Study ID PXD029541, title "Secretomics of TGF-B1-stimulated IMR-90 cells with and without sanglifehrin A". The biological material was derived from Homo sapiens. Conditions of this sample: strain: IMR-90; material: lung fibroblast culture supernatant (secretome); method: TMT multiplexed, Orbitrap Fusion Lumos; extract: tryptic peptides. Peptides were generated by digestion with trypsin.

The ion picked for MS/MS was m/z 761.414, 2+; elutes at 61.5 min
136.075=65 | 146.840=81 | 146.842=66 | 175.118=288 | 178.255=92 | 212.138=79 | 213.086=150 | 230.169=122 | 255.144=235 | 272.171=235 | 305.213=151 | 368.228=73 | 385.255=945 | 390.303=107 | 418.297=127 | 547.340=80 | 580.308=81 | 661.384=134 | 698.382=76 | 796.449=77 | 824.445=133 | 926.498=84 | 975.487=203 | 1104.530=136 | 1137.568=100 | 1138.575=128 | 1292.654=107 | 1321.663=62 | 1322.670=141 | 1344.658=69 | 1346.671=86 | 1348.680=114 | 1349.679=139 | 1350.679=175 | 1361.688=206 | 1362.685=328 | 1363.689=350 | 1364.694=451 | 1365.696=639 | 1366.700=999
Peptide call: (+304.21)-IENYTPDLPR
Confidence: 99%
Mods: a TMTpro tag on the N-terminus; Formula: C62[13C]7H109N15[15N]2O21; Calculated mass: 1520.8159 Da; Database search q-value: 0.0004; Protein match: Interstitial collagenase (MMP1, P03956); Species: Homo sapiens; Measured neutral mass: 1520.813 Da; Residues the ladder does not order: T5-D7
Interpreted peaks:
| m/z | ion |
|---|---|
| 175.118 | y1+ |
| 272.171 | y2+ |
| 385.255 | y3+ |
| 698.382 | y6+ |
| 975.487 | y8+ |
| 1104.530 | y9+ |
| 418.297 | b1+ |
| 547.340 | b2+ |
| 661.384 | b3+ |
| 824.445 | b4+ |
| 1137.568 | b7+ |
| 255.144 | y2-NH3+ |
| 368.228 | y3-NH3+ |
| 580.308 | y5-NH3+ |
| 390.303 | a1+ |
| 796.449 | a4+ |
| 136.075 | imm(Y) |
| 305.213 | whole tag |
| 1138.575 | b7+ M+1 |